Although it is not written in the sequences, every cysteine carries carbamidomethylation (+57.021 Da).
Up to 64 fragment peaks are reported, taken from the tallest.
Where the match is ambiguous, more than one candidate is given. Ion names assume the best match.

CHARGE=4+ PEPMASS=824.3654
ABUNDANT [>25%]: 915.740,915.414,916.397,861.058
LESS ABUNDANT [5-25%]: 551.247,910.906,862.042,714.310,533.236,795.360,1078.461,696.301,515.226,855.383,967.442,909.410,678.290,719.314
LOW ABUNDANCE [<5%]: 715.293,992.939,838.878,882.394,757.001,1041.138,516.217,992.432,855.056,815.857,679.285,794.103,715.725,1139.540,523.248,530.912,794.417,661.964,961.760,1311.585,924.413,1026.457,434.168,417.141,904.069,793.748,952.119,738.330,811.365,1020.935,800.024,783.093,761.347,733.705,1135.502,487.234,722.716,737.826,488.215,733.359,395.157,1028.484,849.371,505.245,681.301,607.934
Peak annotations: 795.36: y13++, 838.88: y14++ +S, 882.39: y15++ +S, 910.91: y16++ +G, 992.43: y17++ +Y, 661.96: y17+++, 1020.94: y18++ +G, 1078.46: y19++ +N[+0.9840], 719.31: y19+++, 757.00: y20+++ +L, 861.06: y23+++ +PSQ, 915.41: y24+++ +Y, 967.44: y26+++ +GV, 395.16: b4, 551.25: b6 +GV, 714.31: b7 +Y, 811.37: b8 +P, 1026.46: b10 +SQ, 1139.54: b11 +L, 1311.59: b13 +N[+0.9840]G, 737.83: y12-H2O++, 738.33: y12-NH3++, 434.17: b5-H2O, 533.24: b6-H2O, 696.30: b7-H2O, 523.25: a6, 915.74: y24+++ iso1, 992.94: y17++ iso1
Candidate: SSGYGVYPSQLN[+0.9840]GYGSSPPYSQMDREHSSR
Est. probability: 90%
Monoisotopic mass: 3293.4320 Da
Explained intensity: 70%
Protein's organism: Mus musculus
Precursor neutral mass: 3293.432 Da
Order not shown by the fragments: S1-Y4, G5-V6, S9-Q10, P18-R30

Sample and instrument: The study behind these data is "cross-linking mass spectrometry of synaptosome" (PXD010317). Source organism: Mus musculus. Sample conditions: run type: fraction series; strain: C57BL/6; material: cerebellum; extract: synaptosome fraction; treatment: DSSO cross-linking; fraction: SCX fraction 17. Proteins were digested with trypsin. Acquisition details: instrument LTQ Orbitrap Elite, fragmentation CID.